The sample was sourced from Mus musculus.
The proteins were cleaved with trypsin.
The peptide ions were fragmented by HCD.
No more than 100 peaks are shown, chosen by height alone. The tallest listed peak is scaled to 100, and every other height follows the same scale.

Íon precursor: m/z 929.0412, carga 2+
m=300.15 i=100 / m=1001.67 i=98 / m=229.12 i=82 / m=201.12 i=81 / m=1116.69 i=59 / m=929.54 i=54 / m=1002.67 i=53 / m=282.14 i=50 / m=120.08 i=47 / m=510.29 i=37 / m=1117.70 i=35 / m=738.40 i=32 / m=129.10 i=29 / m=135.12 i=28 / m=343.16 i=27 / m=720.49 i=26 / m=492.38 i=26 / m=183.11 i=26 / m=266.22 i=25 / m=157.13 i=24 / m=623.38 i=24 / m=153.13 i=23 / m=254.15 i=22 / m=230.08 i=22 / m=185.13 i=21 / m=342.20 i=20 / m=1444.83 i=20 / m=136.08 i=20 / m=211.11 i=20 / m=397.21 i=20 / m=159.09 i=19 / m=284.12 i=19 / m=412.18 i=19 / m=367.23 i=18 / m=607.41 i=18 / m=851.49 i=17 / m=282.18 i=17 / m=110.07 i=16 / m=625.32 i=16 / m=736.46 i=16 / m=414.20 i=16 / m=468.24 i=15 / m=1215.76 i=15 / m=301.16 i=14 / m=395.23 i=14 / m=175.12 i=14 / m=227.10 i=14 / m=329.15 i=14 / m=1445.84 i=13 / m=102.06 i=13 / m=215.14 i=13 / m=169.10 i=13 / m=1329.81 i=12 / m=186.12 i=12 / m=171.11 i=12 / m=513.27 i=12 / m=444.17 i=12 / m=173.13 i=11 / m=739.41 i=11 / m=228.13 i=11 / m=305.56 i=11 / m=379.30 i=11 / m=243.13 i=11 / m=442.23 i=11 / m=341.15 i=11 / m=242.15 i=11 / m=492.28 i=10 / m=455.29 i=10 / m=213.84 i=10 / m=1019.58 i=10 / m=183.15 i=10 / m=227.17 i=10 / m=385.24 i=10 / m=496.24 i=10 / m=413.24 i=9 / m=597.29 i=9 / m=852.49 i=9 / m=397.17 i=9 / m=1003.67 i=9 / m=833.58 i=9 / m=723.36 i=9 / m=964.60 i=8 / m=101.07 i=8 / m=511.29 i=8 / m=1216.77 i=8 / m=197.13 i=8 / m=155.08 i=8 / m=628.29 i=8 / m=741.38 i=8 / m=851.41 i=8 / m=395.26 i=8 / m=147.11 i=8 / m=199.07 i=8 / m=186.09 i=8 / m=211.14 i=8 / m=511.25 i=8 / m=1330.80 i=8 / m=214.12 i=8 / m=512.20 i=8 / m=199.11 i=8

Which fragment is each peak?
a1 102.06, y1-H2O 135.12, y1 153.13, internal-AL-CO 157.13, internal-PA 169.10, internal-VA 171.11, internal-AL 185.13, internal-NV-CO 186.12, a2 201.12, b2-H2O 211.11, internal-NV 214.12, internal-IL 227.17, b2 229.12, internal-DN 230.08, y2 266.22, b3-H2O 282.14, internal-PAI 282.18, internal-DPA 284.12, b3 300.15, b3 isotope 301.16, internal-DNV 329.15, internal-ILD 342.20, internal-LDN 343.16, y3 379.30, a4 385.24, b4-H2O 395.23, internal-PAIL 395.26, internal-DPAI 397.21, b4 413.24, internal-ALDN 414.20, internal-LDNV 442.23, internal-DNVD 444.17, internal-ILDL 455.29, y4 492.38, internal-PAILD 510.29, internal-PAILD isotope 511.29, y5 607.41, internal-PAILDL 623.38, y6 720.49, b7-H2O 723.36, b7 741.38, y7 833.58, y9 1001.67, y9 isotope 1002.67, y9 2nd isotope 1003.67, y10 1116.69, y10 isotope 1117.70, y11 1215.76, y11 isotope 1216.77, y12 1329.81, y12 isotope 1330.80, y13 1444.83, y13 isotope 1445.84

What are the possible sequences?
1. EVALDNVDPAILDLIIK[+6.0201] [0.99]